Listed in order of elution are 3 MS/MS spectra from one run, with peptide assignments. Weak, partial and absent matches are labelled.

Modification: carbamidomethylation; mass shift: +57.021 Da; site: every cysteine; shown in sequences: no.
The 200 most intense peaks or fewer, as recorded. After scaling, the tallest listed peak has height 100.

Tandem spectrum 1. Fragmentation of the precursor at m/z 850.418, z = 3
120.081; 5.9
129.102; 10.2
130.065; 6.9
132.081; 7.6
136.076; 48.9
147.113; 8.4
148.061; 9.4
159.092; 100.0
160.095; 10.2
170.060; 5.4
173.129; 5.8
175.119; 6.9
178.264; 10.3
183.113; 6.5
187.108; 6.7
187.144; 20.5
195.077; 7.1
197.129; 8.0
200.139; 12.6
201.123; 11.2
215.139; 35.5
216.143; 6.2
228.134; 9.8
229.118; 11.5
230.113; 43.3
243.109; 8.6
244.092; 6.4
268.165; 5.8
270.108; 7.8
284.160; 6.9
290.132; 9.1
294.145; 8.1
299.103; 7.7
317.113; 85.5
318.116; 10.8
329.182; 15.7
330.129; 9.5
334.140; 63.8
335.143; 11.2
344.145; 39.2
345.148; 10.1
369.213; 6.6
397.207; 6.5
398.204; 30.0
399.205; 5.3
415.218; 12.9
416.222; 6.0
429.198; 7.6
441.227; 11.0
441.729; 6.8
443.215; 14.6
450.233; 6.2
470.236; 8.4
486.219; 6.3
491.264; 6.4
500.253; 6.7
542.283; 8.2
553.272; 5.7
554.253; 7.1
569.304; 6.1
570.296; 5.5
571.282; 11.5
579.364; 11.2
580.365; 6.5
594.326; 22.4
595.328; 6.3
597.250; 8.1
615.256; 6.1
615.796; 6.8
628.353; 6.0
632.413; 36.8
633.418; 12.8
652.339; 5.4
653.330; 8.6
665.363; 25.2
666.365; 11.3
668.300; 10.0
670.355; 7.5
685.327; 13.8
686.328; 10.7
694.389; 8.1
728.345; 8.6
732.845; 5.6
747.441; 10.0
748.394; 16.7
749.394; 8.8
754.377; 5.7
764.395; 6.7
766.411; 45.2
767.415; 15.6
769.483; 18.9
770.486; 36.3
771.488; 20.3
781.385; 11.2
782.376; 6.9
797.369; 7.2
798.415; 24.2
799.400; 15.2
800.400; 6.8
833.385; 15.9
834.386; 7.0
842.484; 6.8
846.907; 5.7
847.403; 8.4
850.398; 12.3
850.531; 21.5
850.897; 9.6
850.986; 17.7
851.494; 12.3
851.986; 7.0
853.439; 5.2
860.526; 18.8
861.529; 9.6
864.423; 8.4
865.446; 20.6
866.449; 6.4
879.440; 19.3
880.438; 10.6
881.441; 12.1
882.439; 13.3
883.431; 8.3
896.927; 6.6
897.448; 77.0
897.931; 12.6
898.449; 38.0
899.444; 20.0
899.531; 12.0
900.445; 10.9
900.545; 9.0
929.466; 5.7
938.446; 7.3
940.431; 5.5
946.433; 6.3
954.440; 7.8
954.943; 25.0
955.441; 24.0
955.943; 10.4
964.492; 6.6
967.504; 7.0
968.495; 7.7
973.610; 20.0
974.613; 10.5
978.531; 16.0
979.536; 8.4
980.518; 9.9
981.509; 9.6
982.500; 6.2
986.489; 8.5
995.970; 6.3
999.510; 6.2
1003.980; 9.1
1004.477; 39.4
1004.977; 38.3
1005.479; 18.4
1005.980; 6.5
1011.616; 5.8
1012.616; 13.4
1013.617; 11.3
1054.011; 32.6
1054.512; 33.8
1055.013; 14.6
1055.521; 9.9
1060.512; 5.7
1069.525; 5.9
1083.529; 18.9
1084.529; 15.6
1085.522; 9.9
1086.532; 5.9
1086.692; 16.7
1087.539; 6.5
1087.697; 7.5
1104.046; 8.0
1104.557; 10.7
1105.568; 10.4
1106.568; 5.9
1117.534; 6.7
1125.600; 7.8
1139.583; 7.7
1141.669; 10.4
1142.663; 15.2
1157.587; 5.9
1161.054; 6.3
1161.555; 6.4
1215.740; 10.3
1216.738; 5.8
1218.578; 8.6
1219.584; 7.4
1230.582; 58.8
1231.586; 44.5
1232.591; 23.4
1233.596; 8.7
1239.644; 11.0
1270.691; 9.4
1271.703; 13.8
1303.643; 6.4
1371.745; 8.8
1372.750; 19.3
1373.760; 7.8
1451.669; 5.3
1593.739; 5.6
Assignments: 147.113 y1 +K, 579.364 y4 +YLR, 694.389 y5 +D, 967.504 y7 +CI, 732.845 y11++, 1593.739 y12 +E, 797.369 y12++, 846.907 y13++ +V, 954.943 y15++ +DT, 1004.477 y16++ +V, 1054.011 y17++ +V, 1161.054 y19++ +DV, 1218.578 y20++ +D, 229.118 b2 +LD, 344.145 b3 +D, 443.215 b4 +V, 542.283 b5 +V, 129.102 y1-H2O, 200.139 y3-NH3++, 1087.539 y8-NH3, 946.433 y15-NH3++, 995.970 y16-NH3++, 201.123 a2, 415.218 a4, 136.076 Y immonium, 345.148 b3 isotope, 416.222 a4 isotope, 580.365 y4 isotope, 847.403 y13++ isotope, 955.441 y15++ isotope, 955.943 y15++ 2nd isotope, 1004.977 y16++ isotope, 1005.479 y16++ 2nd isotope, 1005.980 y16++ 3rd isotope, 1054.512 y17++ isotope, 1055.013 y17++ 2nd isotope, 1055.521 y17++ 3rd isotope, 1161.555 y19++ isotope
First choice: LDDVVVDTVECAQ[Deamidated]HCIDYLRK
P(correct): 50%
Alternatives: LDDVVVDTVECAQHCIDYLRK via the M+1 peak [30%]
The 1 Da shift has two readings: isotope or deamidation.

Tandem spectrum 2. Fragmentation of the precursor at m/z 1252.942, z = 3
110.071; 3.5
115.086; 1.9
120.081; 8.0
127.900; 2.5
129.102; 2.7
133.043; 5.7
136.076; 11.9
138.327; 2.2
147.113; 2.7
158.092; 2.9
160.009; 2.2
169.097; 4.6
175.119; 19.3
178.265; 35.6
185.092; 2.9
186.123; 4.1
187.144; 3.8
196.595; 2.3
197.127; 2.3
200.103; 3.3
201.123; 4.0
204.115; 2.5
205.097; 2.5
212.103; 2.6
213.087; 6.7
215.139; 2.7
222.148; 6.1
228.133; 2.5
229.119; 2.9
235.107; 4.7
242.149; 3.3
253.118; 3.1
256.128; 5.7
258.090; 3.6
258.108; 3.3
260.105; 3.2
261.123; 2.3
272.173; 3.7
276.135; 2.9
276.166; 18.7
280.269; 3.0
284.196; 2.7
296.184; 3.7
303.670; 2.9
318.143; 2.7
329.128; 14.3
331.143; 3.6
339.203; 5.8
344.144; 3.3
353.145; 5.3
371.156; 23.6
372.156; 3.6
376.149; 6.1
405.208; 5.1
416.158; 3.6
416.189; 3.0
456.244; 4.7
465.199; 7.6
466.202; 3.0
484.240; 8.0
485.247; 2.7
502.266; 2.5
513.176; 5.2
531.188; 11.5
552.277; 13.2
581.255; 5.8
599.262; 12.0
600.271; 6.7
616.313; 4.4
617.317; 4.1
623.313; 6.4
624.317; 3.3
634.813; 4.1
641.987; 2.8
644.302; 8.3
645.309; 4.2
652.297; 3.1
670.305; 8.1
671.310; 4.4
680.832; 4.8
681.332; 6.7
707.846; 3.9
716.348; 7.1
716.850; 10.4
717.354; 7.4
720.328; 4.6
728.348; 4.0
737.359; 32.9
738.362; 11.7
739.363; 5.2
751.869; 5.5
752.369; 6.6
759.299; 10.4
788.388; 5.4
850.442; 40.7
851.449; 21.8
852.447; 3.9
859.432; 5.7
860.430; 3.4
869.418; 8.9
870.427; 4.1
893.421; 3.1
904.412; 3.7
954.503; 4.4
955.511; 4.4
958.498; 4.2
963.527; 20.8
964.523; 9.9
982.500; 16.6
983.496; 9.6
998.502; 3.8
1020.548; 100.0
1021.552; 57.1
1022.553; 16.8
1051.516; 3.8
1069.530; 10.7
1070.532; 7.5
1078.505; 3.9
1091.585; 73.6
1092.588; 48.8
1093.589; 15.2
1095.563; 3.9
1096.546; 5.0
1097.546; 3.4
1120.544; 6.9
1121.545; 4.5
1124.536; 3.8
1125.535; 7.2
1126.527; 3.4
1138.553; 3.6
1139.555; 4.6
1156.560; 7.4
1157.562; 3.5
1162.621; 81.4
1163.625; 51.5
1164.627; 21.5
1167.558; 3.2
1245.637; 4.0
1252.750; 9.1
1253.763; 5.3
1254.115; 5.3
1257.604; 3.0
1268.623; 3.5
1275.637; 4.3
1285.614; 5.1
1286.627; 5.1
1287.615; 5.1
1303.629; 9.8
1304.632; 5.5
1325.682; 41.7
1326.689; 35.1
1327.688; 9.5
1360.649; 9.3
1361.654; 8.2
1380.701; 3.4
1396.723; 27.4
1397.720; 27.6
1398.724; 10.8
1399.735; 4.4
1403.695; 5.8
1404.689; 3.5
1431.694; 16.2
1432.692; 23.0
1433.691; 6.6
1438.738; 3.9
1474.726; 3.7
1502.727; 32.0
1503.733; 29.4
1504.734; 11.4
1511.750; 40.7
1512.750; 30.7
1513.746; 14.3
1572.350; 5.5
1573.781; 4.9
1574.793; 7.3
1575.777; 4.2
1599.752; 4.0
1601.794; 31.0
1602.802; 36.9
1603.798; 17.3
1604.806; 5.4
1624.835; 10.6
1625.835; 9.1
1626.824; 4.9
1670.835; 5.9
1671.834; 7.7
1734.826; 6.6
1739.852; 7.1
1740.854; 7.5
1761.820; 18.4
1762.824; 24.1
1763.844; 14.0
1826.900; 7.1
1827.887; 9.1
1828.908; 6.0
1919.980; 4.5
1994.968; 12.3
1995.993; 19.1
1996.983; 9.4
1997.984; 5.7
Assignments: 175.119 y1 +R, 276.166 y2 +T, 405.208 y3 +E, 552.277 y4 +F, 623.313 y5 +A, 737.359 y6 +N, 850.442 y7 +I, 963.527 y8 +L, 1020.548 y9 +G, 1091.585 y10 +A, 1162.621 y11 +A, 1325.682 y12 +Y, 1396.723 y13 +A, 1511.750 y14 +D, 1624.835 y15 +I, 1739.852 y16 +D, 1826.900 y17 +S, 1994.968 y19 +PA, 644.302 b5, 869.418 b7 +PQ, 982.500 b8 +L, 1069.530 b9 +S, 1156.560 b10 +S, 1303.629 b11 +F, 1360.649 b12 +G, 680.832 b12++, 1431.694 b13 +A, 716.348 b13++, 1502.727 b14 +A, 751.869 b14++, 1601.794 b15 +V, 1761.820 b16 +C, 158.092 y1-NH3, 720.328 y6-NH3, 502.266 y9-NH3++, 1051.516 b9-H2O, 1138.553 b10-H2O, 1285.614 b11-H2O, 616.313 a5, 954.503 a8, 1275.637 a11, 1403.695 a13, 1474.726 a14, 169.097 internal PA, 187.144 internal TI-CO, 197.127 internal TI-H2O, 200.103 internal GAA, 201.123 internal LS, 205.097 internal FG, 215.139 internal TI, 228.133 internal IN, 229.119 internal DI, 235.107 internal SF, 242.149 internal QL, 256.128 internal PAS, 258.090 internal CP, 260.105 internal VC, 276.135 internal FGA, 284.196 internal GLI, 329.128 internal CPA, 331.143 internal AVC, 339.203 internal PQL, 344.144 internal DID, 371.156 internal PASD, 416.158 internal CPAS, 484.240 internal PASDI, 110.071 H immonium, 120.081 F immonium, 133.043 C(cam) immonium, 136.076 Y immonium, 372.156 internal PASD isotope, 485.247 internal PASDI isotope, 617.317 a5 isotope, 624.317 y5 isotope, 645.309 b5 isotope, 681.332 b12++ isotope, 716.850 b13++ isotope, 717.354 b13++ 2nd isotope, 738.362 y6 isotope, 739.363 y6 2nd isotope, 752.369 b14++ isotope, 851.449 y7 isotope, 852.447 y7 2nd isotope, 870.427 b7 isotope, 955.511 a8 isotope, 964.523 y8 isotope, 983.496 b8 isotope, 1021.552 y9 isotope, 1022.553 y9 2nd isotope, 1070.532 b9 isotope, 1092.588 y10 isotope, 1093.589 y10 2nd isotope, 1139.555 b10-H2O isotope, 1157.562 b10 isotope, 1163.625 y11 isotope, 1164.627 y11 2nd isotope, 1286.627 b11-H2O isotope, 1304.632 b11 isotope, 1326.689 y12 isotope, 1327.688 y12 2nd isotope, 1361.654 b12 isotope, 1397.720 y13 isotope, 1398.724 y13 2nd isotope, 1399.735 y13 3rd isotope, 1404.689 a13 isotope, 1432.692 b13 isotope, 1433.691 b13 2nd isotope, 1503.733 b14 isotope, 1504.734 b14 2nd isotope, 1512.750 y14 isotope, 1513.746 y14 2nd isotope, 1602.802 b15 isotope, 1603.798 b15 2nd isotope, 1604.806 b15 3rd isotope, 1625.835 y15 isotope, 1740.854 y16 isotope, 1762.824 b16 isotope
First choice: YTIEHPQLSSFGAAVCPASDIDAYAAGLINAFETR via the M+1 peak
P(correct): 99%
Molecular formula: C167H251N43O54S
Calculated mass: 3754.7937 Da
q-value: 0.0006

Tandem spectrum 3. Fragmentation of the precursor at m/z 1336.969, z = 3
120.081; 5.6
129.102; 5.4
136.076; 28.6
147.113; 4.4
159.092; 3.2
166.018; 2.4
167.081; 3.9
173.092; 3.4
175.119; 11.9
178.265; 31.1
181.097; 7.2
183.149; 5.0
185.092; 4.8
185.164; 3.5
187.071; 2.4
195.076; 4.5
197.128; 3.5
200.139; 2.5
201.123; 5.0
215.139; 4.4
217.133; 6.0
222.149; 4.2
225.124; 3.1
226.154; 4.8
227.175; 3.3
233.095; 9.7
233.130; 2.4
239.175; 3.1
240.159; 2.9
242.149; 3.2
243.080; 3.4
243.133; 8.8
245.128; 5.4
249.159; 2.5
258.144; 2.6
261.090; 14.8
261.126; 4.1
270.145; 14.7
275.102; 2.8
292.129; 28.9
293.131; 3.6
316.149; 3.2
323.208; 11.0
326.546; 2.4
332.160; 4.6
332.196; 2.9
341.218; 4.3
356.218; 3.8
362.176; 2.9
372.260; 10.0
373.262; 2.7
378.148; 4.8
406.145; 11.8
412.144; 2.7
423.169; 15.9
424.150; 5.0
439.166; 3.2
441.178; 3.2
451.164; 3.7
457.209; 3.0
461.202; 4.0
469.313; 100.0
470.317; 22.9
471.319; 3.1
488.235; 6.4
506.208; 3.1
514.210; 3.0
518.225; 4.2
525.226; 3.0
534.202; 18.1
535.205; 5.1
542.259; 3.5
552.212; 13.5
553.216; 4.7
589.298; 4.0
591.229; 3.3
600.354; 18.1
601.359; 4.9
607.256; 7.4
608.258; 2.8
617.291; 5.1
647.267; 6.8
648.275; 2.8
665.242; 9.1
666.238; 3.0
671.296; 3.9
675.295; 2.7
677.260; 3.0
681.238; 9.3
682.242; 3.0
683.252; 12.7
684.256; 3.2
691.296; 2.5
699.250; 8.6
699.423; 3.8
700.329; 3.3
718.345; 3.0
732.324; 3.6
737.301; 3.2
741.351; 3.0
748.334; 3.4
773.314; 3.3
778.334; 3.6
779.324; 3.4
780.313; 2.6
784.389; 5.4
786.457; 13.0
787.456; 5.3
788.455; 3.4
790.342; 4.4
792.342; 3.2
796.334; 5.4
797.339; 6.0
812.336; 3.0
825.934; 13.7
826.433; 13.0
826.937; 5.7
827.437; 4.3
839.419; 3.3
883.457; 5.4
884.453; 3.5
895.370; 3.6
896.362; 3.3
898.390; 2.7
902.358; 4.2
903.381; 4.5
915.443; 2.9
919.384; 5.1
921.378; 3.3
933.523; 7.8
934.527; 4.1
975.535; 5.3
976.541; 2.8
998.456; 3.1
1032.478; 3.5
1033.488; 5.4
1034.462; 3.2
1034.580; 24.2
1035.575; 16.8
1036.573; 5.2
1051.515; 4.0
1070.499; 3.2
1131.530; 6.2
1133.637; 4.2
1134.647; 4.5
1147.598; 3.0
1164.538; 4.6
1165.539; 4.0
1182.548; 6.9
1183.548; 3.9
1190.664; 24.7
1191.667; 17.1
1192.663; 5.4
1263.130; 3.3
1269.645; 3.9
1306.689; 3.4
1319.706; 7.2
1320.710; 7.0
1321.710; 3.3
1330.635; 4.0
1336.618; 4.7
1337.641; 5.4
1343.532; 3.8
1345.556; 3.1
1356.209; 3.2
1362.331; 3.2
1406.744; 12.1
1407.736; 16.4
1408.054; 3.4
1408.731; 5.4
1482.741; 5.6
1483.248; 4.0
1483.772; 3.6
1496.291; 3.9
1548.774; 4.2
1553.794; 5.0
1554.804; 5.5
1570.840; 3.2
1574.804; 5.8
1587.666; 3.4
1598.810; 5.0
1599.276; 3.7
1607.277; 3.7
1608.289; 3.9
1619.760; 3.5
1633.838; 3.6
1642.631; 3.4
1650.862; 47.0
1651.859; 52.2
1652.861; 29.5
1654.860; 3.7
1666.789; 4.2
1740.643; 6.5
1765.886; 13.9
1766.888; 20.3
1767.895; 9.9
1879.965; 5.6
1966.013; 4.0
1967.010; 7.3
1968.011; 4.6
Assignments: 147.113 y1 +K, 372.260 y3 +PK, 469.313 y4 +P, 600.354 y5 +M, 699.423 y6 +V, 786.457 y7 +S, 933.523 y8 +F, 1034.580 y9 +T, 1133.637 y10 +V, 1190.664 y11 +G, 1319.706 y12 +E, 1406.744 y13 +S, 1553.794 y14 +F, 1650.862 y15 +P, 825.934 y15++, 1765.886 y16 +D, 883.457 y16++, 1966.013 y18 +SL, 261.090 b2 +EM, 424.150 b3 +Y, 552.212 b4 +Q, 683.252 b5 +M, 796.334 b6 +I, 1343.532 b12, 129.102 y1-H2O, 1633.838 y15-NH3, 243.080 b2-H2O, 406.145 b3-H2O, 534.202 b4-H2O, 665.242 b5-H2O, 778.334 b6-H2O, 233.095 a2, 1330.635 p-NH3+++, 187.071 internal EG, 197.128 internal IT-H2O, 201.123 internal SL, 215.139 internal IT, 217.133 internal PF-CO, 225.124 internal EL-H2O, 226.154 internal PK, 243.133 internal EL, 245.128 internal PF, 258.144 internal GVT, 292.129 internal YQ, 316.149 internal DSL, 323.208 internal PPK, 332.160 internal PFS, 356.218 internal LEL, 362.176 internal ITM[Oxidation], 423.169 internal MYQ, 461.202 internal PFSE, 518.225 internal PFSEG, 617.291 internal PFSEGV, 120.081 F immonium, 136.076 Y immonium, 293.131 internal YQ isotope, 373.262 y3 isotope, 470.317 y4 isotope, 471.319 y4 2nd isotope, 535.205 b4-H2O isotope, 553.216 b4 isotope, 601.359 y5 isotope, 684.256 b5 isotope, 787.456 y7 isotope, 788.455 y7 2nd isotope, 797.339 b6 isotope, 826.433 y15++ isotope, 826.937 y15++ 2nd isotope, 827.437 y15++ 3rd isotope, 934.527 y8 isotope, 1035.575 y9 isotope, 1036.573 y9 2nd isotope, 1134.647 y10 isotope, 1191.667 y11 isotope, 1192.663 y11 2nd isotope, 1320.710 y12 isotope, 1321.710 y12 2nd isotope, 1407.736 y13 isotope, 1408.731 y13 2nd isotope, 1554.804 y14 isotope, 1651.859 y15 isotope, 1652.861 y15 2nd isotope, 1766.888 y16 isotope, 1767.895 y16 2nd isotope, 1967.010 y18 isotope, 1968.011 y18 2nd isotope
First choice: EMYQMITM[Oxidation]GGNAELELVDSLDPFSEGVTFSVMPPKK via the M+2 peak
P(correct): 95%
Molecular formula: C176H276N40O58S4
Calculated mass: 4005.8760 Da
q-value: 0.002

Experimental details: The sample is from Saccharomyces cerevisiae. Crosslinking mass spectrometry of recombinant budding yeast proteins to map how the shugoshin Sgo1 binds the condensin subunit Ycg1. Full-length Sgo1 with the condensin holo-complex, and an Sgo1 fragment (350-590) with a Ycg1-Brn1 subcomplex, were crosslinked with BS3 or EDC and the crosslinked bands were digested and analysed. Conditions of this sample: material: recombinant full-length Sgo1 with condensin holo-complex; treatment: BS3 crosslinking; extract: gel band, GluC then trypsin digest. The protease here was trypsin. Instrument for these spectra: Orbitrap Fusion Lumos.